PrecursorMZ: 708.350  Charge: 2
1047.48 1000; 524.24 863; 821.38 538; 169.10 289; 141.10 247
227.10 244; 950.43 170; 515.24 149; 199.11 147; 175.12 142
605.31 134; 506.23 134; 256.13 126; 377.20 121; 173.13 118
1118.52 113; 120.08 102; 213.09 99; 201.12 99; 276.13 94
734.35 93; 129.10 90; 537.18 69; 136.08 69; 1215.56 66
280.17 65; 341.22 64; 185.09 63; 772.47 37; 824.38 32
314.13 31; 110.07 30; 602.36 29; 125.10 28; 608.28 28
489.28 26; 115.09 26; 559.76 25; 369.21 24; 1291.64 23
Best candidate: LSPAPESEVEAMR [0.90]
Modified residues: none
Elemental formula: C59H98N16O22S
Share of listed intensity explained: 87%
Organism: Homo sapiens
Matched peaks:
1047.48 1000 y9; 524.24 863 y9 2+; 821.38 538 y7; 169.10 289 int PA; 141.10 247 int PA-CO
227.10 244 int PE; 950.43 170 y8; 515.24 149 y9-H2O 2+; 199.11 147 int PE-CO; 175.12 142 y1
605.31 134 y5; 506.23 134 y4; 256.13 126 int SPA; 377.20 121 y3; 173.13 118 a2
1118.52 113 y10; 120.08 102 n/a; 213.09 99 n/a; 201.12 99 b2; 276.13 94 n/a
734.35 93 y6; 129.10 90 n/a; 537.18 69 n/a; 136.08 69 n/a; 1215.56 66 y11
280.17 65 b3-H2O; 341.22 64 a4; 185.09 63 int SP; 772.47 37 n/a; 824.38 32 n/a
314.13 31 int PES; 110.07 30 n/a; 602.36 29 n/a; 125.10 28 n/a; 608.28 28 y11 2+
489.28 26 n/a; 115.09 26 n/a; 559.76 25 y10 2+; 369.21 24 b4; 1291.64 23 n/a

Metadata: Source species: Homo sapiens. Peptides were fragmented with HCD.